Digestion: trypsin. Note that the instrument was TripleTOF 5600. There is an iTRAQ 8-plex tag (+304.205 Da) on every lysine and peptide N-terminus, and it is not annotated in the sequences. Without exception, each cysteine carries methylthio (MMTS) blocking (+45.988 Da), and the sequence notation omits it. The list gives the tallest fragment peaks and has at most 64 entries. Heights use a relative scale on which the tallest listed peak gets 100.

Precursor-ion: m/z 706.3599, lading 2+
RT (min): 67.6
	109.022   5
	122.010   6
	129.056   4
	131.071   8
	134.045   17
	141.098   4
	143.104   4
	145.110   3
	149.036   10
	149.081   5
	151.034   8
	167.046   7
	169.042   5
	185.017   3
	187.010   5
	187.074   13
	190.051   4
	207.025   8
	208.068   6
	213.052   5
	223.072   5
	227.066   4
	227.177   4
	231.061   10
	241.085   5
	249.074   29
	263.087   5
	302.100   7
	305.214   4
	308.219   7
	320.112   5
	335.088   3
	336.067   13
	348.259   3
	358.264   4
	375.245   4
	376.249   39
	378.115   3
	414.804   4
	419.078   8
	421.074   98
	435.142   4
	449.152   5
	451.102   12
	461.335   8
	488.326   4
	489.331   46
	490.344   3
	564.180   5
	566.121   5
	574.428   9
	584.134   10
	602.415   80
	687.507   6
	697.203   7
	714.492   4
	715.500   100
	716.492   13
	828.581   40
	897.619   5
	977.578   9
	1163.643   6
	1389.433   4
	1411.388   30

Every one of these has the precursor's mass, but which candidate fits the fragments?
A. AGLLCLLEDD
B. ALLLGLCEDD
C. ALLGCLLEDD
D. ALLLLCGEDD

It's D: ALLLLCGEDD. Matching b and y ions: 5 for A, 9 for B, 7 for C and 13 for D.

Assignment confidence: secure, 99%
Peak identities: 134.045 [y1] | 207.025 [internal CG] | 231.061 [y2-H2O] | 249.074 [y2] | 263.087 [internal LC] | 302.100 [internal GED] | 305.214 [intact tag] | 336.067 [internal CGE] | 348.259 [a1] | 376.249 [b1] | 378.115 [y3] | 435.142 [y4] | 449.152 [internal LCGE] | 461.335 [a2] | 489.331 [b2] | 566.121 [y5-H2O] | 574.428 [a3] | 584.134 [y5] | 602.415 [b3] | 687.507 [a4] | 697.203 [y6] | 715.500 [b4] | 828.581 [b5] | 977.578 [b6] | 1163.643 [b8]